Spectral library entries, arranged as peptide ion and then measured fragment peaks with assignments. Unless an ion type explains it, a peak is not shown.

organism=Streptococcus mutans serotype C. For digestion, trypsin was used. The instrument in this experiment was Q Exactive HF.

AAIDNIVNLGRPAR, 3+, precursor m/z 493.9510
115.087 244 a2
143.081 164 b2
158.093 55 y1-NH3
175.119 265 y1
214.119 68 internal VN
229.118 67 internal ID
230.077 170 internal DN
327.204 51 internal NIV
343.161 181 internal IDN
343.210 112 y3
392.233 85 y7^2+
441.766 344 y8^2+
467.225 62 b5-H2O
498.308 157 y9^2+
539.306 86 y5-NH3
555.330 677 y10^2+
604.330 134 y11-NH3^2+
612.843 999 y11^2+
669.385 377 y12^2+
704.909 80 y13^2+
766.432 160 y7-NH3
865.498 132 y8-NH3
Certainty: very strong

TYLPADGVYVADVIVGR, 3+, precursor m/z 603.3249
136.076 923 imm(Y)
141.103 101 internal PA-CO
158.093 64 y1-NH3
169.097 121 internal PA
175.119 203 y1
185.165 86 internal VI-CO
213.160 85 internal VI
215.114 69 y2-NH3
232.140 143 y2
235.144 165 internal VY-CO
237.123 913 a2
263.140 97 internal VY
265.118 618 b2
284.124 276 internal PAD
286.139 119 internal VAD
314.182 85 y3-NH3
331.207 342 y3
341.145 253 internal PADG
378.199 46 b3
399.223 55 internal ADVI
435.187 30 internal DGVY
440.214 249 internal PADGV
444.292 548 y4
543.361 665 y5
658.389 678 y6
700.333 54 b7-H2O
718.346 80 b7
729.425 999 y7
799.401 76 b8-H2O
817.411 217 b8
828.493 462 y8
980.459 80 b9
991.554 485 y9
1147.633 70 y11
1262.664 82 y12
1333.691 58 y13
Certainty: very strong